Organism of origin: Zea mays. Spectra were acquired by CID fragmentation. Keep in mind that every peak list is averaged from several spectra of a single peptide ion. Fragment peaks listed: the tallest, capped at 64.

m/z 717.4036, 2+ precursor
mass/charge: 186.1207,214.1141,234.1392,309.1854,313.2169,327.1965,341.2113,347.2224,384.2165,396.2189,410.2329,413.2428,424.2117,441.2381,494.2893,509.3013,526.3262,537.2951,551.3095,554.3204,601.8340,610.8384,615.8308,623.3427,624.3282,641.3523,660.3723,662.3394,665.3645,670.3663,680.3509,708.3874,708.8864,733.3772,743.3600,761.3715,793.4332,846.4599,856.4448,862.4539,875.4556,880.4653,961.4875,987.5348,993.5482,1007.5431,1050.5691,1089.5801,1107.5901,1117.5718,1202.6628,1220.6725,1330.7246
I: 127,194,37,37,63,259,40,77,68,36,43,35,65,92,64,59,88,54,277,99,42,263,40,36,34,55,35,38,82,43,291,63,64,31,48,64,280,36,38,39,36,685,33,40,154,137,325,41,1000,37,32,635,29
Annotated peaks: 234.1392 = y2, 347.2224 = y3, 494.2893 = y4, 551.3095 = y5, 680.3509 = y6, 793.4332 = y7, 880.4653 = y8, 993.5482 = y9, 1050.5691 = y10, 1107.5901 = y11, 1220.6725 = y12, 610.8384 = y12²⁺, 660.3723 = y13²⁺, 214.1141 = b2, 327.1965 = b3, 384.2165 = b4, 441.2381 = b5, 554.3204 = b6, 641.3523 = b7, 662.3394 = y6-H2O, 862.4539 = y8-H2O, 1089.5801 = y11-H2O, 1202.6628 = y12-H2O, 601.8340 = y12-H2O²⁺, 309.1854 = b3-H2O, 424.2117 = b5-NH3, 537.2951 = b6-NH3, 623.3427 = b7-H2O, 624.3282 = b7-NH3, 186.1207 = a2, 413.2428 = a5, 526.3262 = a6, 708.3874 = precursor-H2O²⁺, 708.8864 = precursor-NH3²⁺, 341.2113 = LGGL internal
Best hit: NVLGGLSLEGFLSK
Est. probability: 0.99
PTMs: none
Monoisotopic mass: 1432.7926 Da
Explained intensity: 86%
Stretches of unproven order: S13-K14